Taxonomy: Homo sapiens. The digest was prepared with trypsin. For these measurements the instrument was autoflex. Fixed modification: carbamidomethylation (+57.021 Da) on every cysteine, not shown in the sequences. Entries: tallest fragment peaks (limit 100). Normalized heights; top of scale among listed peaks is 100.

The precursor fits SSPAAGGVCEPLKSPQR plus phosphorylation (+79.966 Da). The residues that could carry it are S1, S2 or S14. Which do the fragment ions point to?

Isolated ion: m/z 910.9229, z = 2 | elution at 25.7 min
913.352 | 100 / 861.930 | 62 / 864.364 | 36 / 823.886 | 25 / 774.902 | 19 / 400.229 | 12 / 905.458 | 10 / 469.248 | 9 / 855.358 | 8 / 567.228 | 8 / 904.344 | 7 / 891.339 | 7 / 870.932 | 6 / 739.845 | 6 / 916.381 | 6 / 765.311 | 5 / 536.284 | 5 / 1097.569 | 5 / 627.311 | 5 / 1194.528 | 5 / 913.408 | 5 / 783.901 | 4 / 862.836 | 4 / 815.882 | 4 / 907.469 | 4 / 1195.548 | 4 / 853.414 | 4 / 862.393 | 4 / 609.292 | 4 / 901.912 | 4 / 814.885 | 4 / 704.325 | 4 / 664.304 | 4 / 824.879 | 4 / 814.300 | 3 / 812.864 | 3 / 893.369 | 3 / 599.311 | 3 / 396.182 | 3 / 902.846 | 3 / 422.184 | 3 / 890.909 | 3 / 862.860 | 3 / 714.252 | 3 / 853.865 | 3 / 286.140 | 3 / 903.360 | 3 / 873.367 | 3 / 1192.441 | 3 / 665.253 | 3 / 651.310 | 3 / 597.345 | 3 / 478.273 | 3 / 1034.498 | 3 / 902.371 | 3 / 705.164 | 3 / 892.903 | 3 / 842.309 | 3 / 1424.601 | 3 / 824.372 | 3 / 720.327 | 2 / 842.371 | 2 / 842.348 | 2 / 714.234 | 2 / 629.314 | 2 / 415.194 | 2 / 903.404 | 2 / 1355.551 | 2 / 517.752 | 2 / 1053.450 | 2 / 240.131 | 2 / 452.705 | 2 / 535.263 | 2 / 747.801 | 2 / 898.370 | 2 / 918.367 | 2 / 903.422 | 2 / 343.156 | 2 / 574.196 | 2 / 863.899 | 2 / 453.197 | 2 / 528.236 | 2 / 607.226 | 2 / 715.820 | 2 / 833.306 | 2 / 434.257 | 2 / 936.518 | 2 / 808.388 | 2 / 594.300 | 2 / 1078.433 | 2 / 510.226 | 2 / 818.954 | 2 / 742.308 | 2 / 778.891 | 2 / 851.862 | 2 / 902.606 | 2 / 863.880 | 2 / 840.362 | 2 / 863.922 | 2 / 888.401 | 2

The modified residue is S14: SSPAAGGVCEPLKS(ph)PQR. Compatible with y4 at 567.228, y15²⁺ at 823.886 and y7 at 905.458: S14. Not compatible: S2. The modification must be on S14, not on S1, to fit y4 at 567.228, y15²⁺ at 823.886 and y7 at 905.458.

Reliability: secure
Peaks accounted for: 343.156: b4 | 396.182: b5-H2O | 400.229: y3 | 469.248: y4-H3PO4 | 510.226: b7-H2O | 517.752: y8²⁺ | 528.236: b7 | 567.228: y4 | 597.345: y5-H3PO4 | 599.311: a8 | 609.292: b8-H2O | 627.311: b8 | 704.325: y12²⁺ | 739.845: y13²⁺ | 774.902: y15-H3PO4²⁺ | 814.885: y15-H2O²⁺ | 823.886: y15²⁺ | 861.930: p-H3PO4²⁺ | 898.370: b10-H2O | 901.912: p-H2O²⁺ | 905.458: y7 | 916.381: b10 | 936.518: y8-H3PO4 | 1034.498: y8 | 1194.528: y9